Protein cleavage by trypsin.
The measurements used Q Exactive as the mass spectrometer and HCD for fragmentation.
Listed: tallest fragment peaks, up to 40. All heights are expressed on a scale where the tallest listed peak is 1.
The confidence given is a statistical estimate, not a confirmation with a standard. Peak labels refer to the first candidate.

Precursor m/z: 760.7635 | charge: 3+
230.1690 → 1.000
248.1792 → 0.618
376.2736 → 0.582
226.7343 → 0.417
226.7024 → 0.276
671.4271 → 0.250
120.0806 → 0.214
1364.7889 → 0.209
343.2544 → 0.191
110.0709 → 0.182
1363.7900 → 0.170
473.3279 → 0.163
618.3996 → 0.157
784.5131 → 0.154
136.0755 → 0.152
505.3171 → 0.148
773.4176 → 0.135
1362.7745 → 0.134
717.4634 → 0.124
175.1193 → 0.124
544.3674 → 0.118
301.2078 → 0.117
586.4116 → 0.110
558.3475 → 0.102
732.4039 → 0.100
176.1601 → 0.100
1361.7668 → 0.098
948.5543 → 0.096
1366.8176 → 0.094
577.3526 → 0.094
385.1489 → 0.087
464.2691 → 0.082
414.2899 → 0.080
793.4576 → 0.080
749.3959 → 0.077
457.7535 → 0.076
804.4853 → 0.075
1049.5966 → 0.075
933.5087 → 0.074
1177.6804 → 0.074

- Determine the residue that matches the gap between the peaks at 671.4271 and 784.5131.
  The residue mass of leucine or isoleucine (L/I) is 113.0841, which matches the gap of 113.0860.

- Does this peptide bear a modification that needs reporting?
  Yes, the peptide carries a TMT 6/10/11-plex tag on the N-terminus, oxidation on M6 and a TMT 6/10/11-plex tag on K17.

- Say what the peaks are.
  376.2736 is y(1), 505.3171 is y(2), 618.3996 is y(3), 717.4634 is y(4), 948.5543 is y(7), 558.3475 is b(3), 671.4271 is b(4), 784.5131 is b(5), 230.1690 is whole tag

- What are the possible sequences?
  - (+229.16)-NTLLIM(+15.99)TSNVGSSVIEK(+229.16) (secure)

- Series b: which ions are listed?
  b3, b4 and b5.

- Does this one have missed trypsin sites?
  Count: 0.

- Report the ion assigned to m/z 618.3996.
  The identity of the m/z 618.3996 peak is y(3): the last 3 residues (IEK), charge 1+.